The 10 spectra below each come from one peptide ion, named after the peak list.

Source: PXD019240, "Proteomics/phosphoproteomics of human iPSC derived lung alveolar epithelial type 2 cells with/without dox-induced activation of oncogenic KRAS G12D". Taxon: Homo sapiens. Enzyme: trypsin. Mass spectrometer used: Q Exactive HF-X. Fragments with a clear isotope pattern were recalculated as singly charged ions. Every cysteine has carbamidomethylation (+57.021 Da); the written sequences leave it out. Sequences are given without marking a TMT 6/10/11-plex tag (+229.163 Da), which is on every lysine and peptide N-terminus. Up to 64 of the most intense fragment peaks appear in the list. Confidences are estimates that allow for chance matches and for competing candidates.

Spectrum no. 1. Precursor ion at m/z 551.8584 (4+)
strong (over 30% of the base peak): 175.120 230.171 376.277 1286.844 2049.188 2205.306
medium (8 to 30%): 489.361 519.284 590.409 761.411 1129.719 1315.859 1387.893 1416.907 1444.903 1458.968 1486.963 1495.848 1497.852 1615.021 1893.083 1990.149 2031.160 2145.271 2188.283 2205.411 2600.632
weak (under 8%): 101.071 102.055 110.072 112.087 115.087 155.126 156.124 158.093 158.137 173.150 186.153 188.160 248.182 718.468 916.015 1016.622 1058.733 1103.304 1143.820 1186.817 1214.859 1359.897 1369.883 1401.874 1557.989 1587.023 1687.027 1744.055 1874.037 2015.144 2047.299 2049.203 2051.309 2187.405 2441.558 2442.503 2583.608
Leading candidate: KNKLDTVQTLK 0.99
Formula: C88[13C]16H182N20[15N]4O26 | Intensity explained: 36%
Peak labels: 376.277 (y1 +K); 489.361 (y2 +L); 590.409 (y3 +T); 718.468 (y4 +Q); 1058.733 (b3 +KNK); 1286.844 (b5 +LD); 1387.893 (b6 +T); 1486.963 (b7 +V); 1615.021 (b8 +Q); 1369.883 (b6-H2O); 1359.897 (a6); 1458.968 (a7); 1587.023 (a8); 101.071 (Imm-Q); 230.171 (tag ion)

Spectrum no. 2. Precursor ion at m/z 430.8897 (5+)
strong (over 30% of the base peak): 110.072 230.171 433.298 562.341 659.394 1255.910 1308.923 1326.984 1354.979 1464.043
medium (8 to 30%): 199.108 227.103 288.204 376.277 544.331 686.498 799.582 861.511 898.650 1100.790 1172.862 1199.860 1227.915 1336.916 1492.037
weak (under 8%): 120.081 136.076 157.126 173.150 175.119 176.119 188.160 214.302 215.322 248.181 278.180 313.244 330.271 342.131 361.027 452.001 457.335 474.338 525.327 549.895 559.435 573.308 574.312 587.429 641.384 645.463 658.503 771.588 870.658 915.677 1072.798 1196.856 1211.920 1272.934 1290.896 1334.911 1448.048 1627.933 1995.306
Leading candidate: KVLVKVHPEGK 0.99
Formula: C89[13C]16H180N20[15N]4O22 | Intensity explained: 77%
Peak labels: 376.277 (y1 +K); 433.298 (y2 +G); 562.341 (y3 +E); 659.394 (y4 +P); 587.429 (b1 +K); 686.498 (b2 +V); 799.582 (b3 +L); 898.650 (b4 +V); 1255.910 (b5 +K); 1354.979 (b6 +V); 1492.037 (b7 +H); 544.331 (y3-H2O); 641.384 (y4-H2O); 559.435 (a1); 658.503 (a2); 771.588 (a3); 870.658 (a4); 1227.915 (a5); 1326.984 (a6); 1464.043 (a7); 199.108 (int(PE-CO)); 227.103 (int(PE)); 457.335 (int(VK)); 110.072 (Imm-H); 230.171 (tag ion)

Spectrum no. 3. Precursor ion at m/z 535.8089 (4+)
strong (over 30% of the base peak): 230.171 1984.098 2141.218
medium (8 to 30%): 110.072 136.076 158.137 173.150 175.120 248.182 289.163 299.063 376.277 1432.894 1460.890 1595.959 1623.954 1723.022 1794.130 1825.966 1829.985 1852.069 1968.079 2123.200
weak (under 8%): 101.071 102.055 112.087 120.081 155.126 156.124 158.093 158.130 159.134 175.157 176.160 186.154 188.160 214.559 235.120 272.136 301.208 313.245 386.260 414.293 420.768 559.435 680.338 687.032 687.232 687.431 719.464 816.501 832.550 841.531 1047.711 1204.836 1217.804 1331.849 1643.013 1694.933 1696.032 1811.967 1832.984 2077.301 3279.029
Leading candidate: KCLKNEYVENR 0.99
Formula: C85[13C]12H161N22[15N]3O26S | Intensity explained: 36%
Peak labels: 175.120 (y1 +R); 289.163 (y2 +N); 680.338 (y5 +YVE); 1217.804 (b4); 1331.849 (b5 +N); 1460.890 (b6 +E); 1623.954 (b7 +Y); 1723.022 (b8 +V); 1852.069 (b9 +E); 158.093 (y1-NH3); 272.136 (y2-NH3); 559.435 (a1); 719.464 (a2); 832.550 (a3); 1432.894 (a6); 1595.959 (a7); 102.055 (Imm-E); 112.087 (Imm-R-NH3); 136.076 (Imm-Y); 230.171 (tag ion)

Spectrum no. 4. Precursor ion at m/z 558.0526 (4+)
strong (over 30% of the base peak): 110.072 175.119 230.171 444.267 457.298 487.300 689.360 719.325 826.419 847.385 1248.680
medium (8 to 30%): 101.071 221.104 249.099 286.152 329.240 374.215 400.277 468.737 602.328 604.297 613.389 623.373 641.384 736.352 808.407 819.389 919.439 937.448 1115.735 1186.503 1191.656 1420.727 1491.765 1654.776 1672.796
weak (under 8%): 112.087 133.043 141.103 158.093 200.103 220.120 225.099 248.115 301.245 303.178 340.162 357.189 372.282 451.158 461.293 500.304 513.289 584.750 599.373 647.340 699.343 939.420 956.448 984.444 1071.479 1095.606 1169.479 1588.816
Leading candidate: GLGPSPAGDGPSGSGKHHR 0.90
Formula: C89[13C]8H155N29[15N]2O29 | Intensity explained: 34%
Peak labels: 175.119 (y1 +R); 1191.656 (y9); 1248.680 (y10 +G); 1420.727 (y12 +GD); 1491.765 (y13 +A); 1588.816 (y14 +P); 400.277 (b2 +GL); 457.298 (b3 +G); 641.384 (b5 +PS); 158.093 (y1-NH3); 623.373 (b5-H2O); 372.282 (a2); 613.389 (a5); 110.072 (Imm-H); 112.087 (Imm-R-NH3); 230.171 (tag ion)

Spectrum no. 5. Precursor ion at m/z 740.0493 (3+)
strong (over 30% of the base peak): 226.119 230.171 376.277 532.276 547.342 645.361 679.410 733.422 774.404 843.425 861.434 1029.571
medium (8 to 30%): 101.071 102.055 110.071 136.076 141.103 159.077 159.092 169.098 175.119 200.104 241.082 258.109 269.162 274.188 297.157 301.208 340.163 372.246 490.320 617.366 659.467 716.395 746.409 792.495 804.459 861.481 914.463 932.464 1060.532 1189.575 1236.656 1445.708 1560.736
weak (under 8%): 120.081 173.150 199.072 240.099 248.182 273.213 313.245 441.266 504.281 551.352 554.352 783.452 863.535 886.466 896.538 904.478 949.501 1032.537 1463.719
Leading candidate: AACLESAQEPAGAWGNK 0.99
Formula: C90[13C]8H154N24[15N]2O30S | Intensity explained: 77%
Peak labels: 376.277 (y1 +K); 490.320 (y2 +N); 547.342 (y3 +G); 733.422 (y4 +W); 804.459 (y5 +A); 861.481 (y6 +G); 1029.571 (y8 +PA); 301.208 (b1 +A); 372.246 (b2 +A); 532.276 (b3 +C); 645.361 (b4 +L); 774.404 (b5 +E); 861.434 (b6 +S); 1060.532 (b8 +AQ); 1189.575 (b9 +E); 716.395 (y4-NH3); 843.425 (b6-H2O); 914.463 (b7-H2O); 273.213 (a1); 504.281 (a3); 617.366 (a4); 746.409 (a5); 1032.537 (a8); 141.103 (int(PA-CO)); 159.077 (int(SA)); 169.098 (int(PA)); 200.104 (int(AQ)); 226.119 (int(PAG)); 240.099 (int(QE-H2O)); 258.109 (int(QE)); 297.157 (int(PAGA)); 101.071 (Imm-Q); 102.055 (Imm-E); 159.092 (Imm-W); 230.171 (tag ion)

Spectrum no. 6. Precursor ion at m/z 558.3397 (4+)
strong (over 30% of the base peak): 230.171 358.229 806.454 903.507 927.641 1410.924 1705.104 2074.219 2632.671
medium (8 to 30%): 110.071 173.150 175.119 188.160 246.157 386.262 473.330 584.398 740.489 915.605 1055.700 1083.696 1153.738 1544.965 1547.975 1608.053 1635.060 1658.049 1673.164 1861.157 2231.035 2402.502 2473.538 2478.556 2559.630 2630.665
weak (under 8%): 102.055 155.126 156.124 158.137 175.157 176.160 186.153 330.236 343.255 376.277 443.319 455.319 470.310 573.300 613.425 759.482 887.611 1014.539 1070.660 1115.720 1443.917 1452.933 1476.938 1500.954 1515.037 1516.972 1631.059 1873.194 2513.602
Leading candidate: KAIEKGETLPTEAR 0.90
Formula: C90[13C]12H175N22[15N]3O29 | Intensity explained: 19%
Peak labels: 175.119 (y1 +R); 246.157 (y2 +A); 573.300 (y5 +PTE); 1443.917 (b7); 1544.965 (b8 +T); 1658.049 (b9 +L); 1516.972 (a8); 102.055 (Imm-E); 230.171 (tag ion)

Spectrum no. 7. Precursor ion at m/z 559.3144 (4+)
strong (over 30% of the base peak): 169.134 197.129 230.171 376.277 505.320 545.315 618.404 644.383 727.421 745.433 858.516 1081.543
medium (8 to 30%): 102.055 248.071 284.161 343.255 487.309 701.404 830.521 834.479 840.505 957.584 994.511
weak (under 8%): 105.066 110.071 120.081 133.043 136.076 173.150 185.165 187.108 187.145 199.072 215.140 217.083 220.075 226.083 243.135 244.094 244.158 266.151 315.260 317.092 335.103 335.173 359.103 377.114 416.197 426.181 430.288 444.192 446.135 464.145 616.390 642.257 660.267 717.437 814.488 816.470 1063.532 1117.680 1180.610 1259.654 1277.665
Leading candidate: LSDVTLVPVSCSELEK 0.99
Formula: C92[13C]8H170N20[15N]2O32S | Intensity explained: 92%
Peak labels: 376.277 (y1 +K); 505.320 (y2 +E); 618.404 (y3 +L); 834.479 (y5 +SE); 994.511 (y6 +C); 1081.543 (y7 +S); 1180.610 (y8 +V); 1277.665 (y9 +P); 343.255 (b1 +L); 430.288 (b2 +S); 545.315 (b3 +D); 644.383 (b4 +V); 745.433 (b5 +T); 858.516 (b6 +L); 957.584 (b7 +V); 487.309 (y2-H2O); 244.158 (y2-H2O 2+); 816.470 (y5-H2O); 1063.532 (y7-H2O); 1259.654 (y9-H2O); 727.421 (b5-H2O); 840.505 (b6-H2O); 315.260 (a1); 616.390 (a4); 717.437 (a5); 830.521 (a6); 169.134 (int(VP-CO)); 187.108 (int(VS)); 187.145 (int(TL-CO)); 197.129 (int(VP)); 199.072 (int(SE-H2O)); 215.140 (int(TL)); 217.083 (int(SE)); 220.075 (int(SC-CO)); 243.135 (int(EL)); 248.071 (int(SC)); 266.151 (int(PVS-H2O)); 284.161 (int(PVS)); 317.092 (int(SCS-H2O)); 335.103 (int(SCS)); 359.103 (int(CSE-H2O)); 377.114 (int(CSE)); 444.192 (int(PVSC)); 464.145 (int(SCSE)); 660.267 (int(PVSCSE)); 102.055 (Imm-E); 133.043 (Imm-C(cam)); 230.171 (tag ion)

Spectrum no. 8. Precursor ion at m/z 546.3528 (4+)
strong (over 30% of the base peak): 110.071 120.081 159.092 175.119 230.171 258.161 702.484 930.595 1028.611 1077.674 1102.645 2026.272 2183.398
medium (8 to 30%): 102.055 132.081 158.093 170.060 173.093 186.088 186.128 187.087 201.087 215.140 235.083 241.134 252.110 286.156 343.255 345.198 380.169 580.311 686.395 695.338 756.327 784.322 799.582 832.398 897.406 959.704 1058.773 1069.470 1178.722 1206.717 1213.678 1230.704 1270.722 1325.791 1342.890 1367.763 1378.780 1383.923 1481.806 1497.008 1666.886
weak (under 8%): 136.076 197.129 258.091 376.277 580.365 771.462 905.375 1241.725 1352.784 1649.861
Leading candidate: DIIDIPKKGVAGLR 0.90
Formula: C91[13C]12H179N22[15N]3O25 | Intensity explained: 14%
Peak labels: 175.119 (y1 +R); 1383.923 (y9); 1497.008 (y10 +I); 345.198 (b1 +D); 686.395 (b4 +IID); 158.093 (y1-NH3); 230.171 (tag ion)

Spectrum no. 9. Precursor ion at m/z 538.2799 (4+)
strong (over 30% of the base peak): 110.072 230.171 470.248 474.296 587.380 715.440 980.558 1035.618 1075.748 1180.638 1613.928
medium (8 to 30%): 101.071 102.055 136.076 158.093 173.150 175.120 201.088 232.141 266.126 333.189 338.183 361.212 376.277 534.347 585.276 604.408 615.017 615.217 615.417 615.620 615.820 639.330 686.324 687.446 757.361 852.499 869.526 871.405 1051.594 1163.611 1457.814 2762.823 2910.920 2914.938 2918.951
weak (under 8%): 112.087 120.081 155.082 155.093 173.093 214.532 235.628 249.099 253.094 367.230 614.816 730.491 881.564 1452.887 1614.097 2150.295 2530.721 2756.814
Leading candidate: MLLQHQAEVNATDHTGR 0.99
Formula: C87[13C]4H149N28[15N]O29S | Intensity explained: 64%
Peak labels: 175.120 (y1 +R); 232.141 (y2 +G); 333.189 (y3 +T); 470.248 (y4 +H); 235.628 (y4 2+); 585.276 (y5 +D); 686.324 (y6 +T); 757.361 (y7 +A); 871.405 (y8 +N); 361.212 (b1 +M); 474.296 (b2 +L); 587.380 (b3 +L); 715.440 (b4 +Q); 852.499 (b5 +H); 980.558 (b6 +Q); 1051.594 (b7 +A); 1180.638 (b8 +E); 158.093 (y1-NH3); 1163.611 (b8-NH3); 687.446 (a4); 155.082 (int(AT-H2O)); 173.093 (int(AT)); 201.088 (int(AE)); 253.094 (int(DH)); 266.126 (int(QH)); 101.071 (Imm-Q); 102.055 (Imm-E); 110.072 (Imm-H); 112.087 (Imm-R-NH3); 230.171 (tag ion)

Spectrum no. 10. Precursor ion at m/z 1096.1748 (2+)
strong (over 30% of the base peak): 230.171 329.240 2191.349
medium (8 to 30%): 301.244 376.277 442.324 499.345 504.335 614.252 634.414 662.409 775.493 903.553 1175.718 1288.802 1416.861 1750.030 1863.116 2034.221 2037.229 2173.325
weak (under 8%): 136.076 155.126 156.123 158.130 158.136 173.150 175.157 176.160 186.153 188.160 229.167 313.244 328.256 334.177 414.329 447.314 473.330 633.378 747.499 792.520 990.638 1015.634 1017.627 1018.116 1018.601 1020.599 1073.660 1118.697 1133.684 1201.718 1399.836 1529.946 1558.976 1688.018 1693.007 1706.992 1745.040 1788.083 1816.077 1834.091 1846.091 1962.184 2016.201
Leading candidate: VLGYIQLGQKEGAK 0.99
Formula: C92[13C]12H174N21[15N]3O26 | Intensity explained: 82%
Peak labels: 376.277 (y1 +K); 447.314 (y2 +A); 504.335 (y3 +G); 633.378 (y4 +E); 990.638 (y5 +K); 1118.697 (y6 +Q); 1175.718 (y7 +G); 1288.802 (y8 +L); 1416.861 (y9 +Q); 1529.946 (y10 +I); 1693.007 (y11 +Y); 1750.030 (y12 +G); 1863.116 (y13 +L); 329.240 (b1 +V); 442.324 (b2 +L); 499.345 (b3 +G); 662.409 (b4 +Y); 775.493 (b5 +I); 903.553 (b6 +Q); 1073.660 (b8 +LG); 1201.718 (b9 +Q); 1558.976 (b10 +K); 1688.018 (b11 +E); 1745.040 (b12 +G); 1816.077 (b13 +A); 1399.836 (y9-NH3); 1846.091 (y13-NH3); 301.244 (a1); 414.329 (a2); 634.414 (a4); 747.499 (a5); 1788.083 (a13); 2191.349 (precursor); 334.177 (int(LGY)); 136.076 (Imm-Y); 230.171 (tag ion)